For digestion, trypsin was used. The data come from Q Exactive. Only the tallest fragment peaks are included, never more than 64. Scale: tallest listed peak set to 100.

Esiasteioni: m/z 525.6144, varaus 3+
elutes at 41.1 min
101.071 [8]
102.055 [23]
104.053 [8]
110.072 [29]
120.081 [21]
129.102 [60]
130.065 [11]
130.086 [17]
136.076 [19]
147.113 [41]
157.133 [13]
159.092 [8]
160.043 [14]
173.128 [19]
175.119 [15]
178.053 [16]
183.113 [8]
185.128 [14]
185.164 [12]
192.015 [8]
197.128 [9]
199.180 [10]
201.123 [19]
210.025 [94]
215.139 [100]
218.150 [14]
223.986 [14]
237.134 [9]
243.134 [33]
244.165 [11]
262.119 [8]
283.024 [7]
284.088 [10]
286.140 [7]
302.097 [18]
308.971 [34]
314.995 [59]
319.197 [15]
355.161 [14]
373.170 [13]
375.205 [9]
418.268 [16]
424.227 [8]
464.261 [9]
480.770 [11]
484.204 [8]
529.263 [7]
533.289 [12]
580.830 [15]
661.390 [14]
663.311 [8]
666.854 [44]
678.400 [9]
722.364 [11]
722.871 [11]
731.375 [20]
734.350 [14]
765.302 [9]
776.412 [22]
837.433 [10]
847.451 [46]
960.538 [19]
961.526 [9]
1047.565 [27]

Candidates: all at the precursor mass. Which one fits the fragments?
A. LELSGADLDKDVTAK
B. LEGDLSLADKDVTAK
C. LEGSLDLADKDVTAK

B fits best.

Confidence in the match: secure, 99%
Marked peaks: a2 (215.139), y1-18 (129.102), y8 (847.451), y13^2+ (666.854), y1 (147.113), b2 (243.134), y10 (1047.565), imm E (102.055), y7 (776.412), y14^2+ (731.375), y2-17 (201.123), y9 (960.538), EGD internal (302.097), y1-17 (130.086), y4 (418.268), y11^2+ (580.830), y3 (319.197), y2 (218.150), LA internal (185.128), y6 (661.390), GDLS internal (373.170), LA-28 internal (157.133), y5 (533.289), y14-18^2+ M+1 (722.871), y14-18^2+ (722.364), y9^2+ (480.770), EGD-18 internal (284.088), y8^2+ (424.227), GDL internal (286.140)